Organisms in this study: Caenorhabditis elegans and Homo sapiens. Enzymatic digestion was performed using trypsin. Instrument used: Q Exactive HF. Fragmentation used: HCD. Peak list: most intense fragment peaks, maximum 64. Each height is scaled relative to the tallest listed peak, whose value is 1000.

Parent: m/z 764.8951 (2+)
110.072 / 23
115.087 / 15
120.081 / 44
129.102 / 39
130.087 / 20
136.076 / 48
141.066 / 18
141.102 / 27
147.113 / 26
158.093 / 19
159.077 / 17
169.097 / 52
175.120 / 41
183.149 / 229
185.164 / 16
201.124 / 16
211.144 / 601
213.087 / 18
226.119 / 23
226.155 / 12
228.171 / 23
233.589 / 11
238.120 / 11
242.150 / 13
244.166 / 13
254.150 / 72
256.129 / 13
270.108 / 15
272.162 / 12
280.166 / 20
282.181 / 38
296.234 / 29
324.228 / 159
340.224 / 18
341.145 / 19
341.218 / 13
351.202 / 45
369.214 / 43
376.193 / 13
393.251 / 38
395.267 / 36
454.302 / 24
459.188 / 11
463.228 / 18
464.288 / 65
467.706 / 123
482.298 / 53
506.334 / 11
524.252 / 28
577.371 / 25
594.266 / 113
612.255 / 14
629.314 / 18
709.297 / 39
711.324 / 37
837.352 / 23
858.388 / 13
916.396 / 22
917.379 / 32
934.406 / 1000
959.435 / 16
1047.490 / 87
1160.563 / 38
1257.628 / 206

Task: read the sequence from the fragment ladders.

Precursor record: m/z 764.8951 | charge 2+ | neutral mass 1527.776 Da.

Take water plus a proton (19.018) as the start and read the y series from the C-terminus:
y1 175.120: +156.102 = R
y? 376.193: +201.073 = tentatively N + S, order unknown
y? 463.228: +87.035 = S
y? 594.266: +131.038 = M
y? 709.297: +115.031 = D
y? 837.352: +128.055 = Q
y? 934.406: +97.054 = P
y? 1047.490: +113.084 = L/I
y? 1160.563: +113.073 = L/I
y? 1257.628: +97.065 = P
Gap between the last y ion and the whole peptide (MH+): 271.15 = a stretch that the mass alone does not identify

The b-ion series, read from the N-terminus, with a start of 1.007 (one proton):
b2 159.077: +158.070 = tentatively A + S, or G + T, order unknown
b3 272.162: +113.085 = L/I
b4 369.214: +97.052 = P
b5 482.298: +113.084 = L/I

So far the sequence reads [158.070]LPLLPQDMS[201.073]R, with masses in place of the unread parts. Mass does not tell L from I, so L stands for either.

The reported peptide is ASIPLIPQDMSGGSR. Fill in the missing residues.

- AS: calculated 158.069, observed 158.070
- GGS: calculated 201.075, observed 201.073
Calculated mass 1527.772 Da; observed 1527.776 Da.

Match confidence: confident, 99%
Interpreted peaks: b2-H2O = 141.066; y1-NH3 = 158.093; b2 = 159.077; y1 = 175.120; internal IP-CO = 183.149; internal SI = 201.124; internal IP = 211.144; internal PQ = 226.119; a3 = 244.166; b3-H2O = 254.150; b3 = 272.162; internal IPL = 324.228; internal PQD = 341.145; a4 = 341.218; b4-H2O = 351.202; b4 = 369.214; y4 = 376.193; a5 = 454.302; y9-NH3 2+ = 459.188; y5 = 463.228; b5-H2O = 464.288; y9 2+ = 467.706; b5 = 482.298; y10 2+ = 524.252; b6-H2O = 577.371; y6 = 594.266; y12 2+ = 629.314; y7 = 709.297; y8 = 837.352; y9-H2O = 916.396; y9-NH3 = 917.379; y9 = 934.406; y10 = 1047.490; y11 = 1160.563; y12 = 1257.628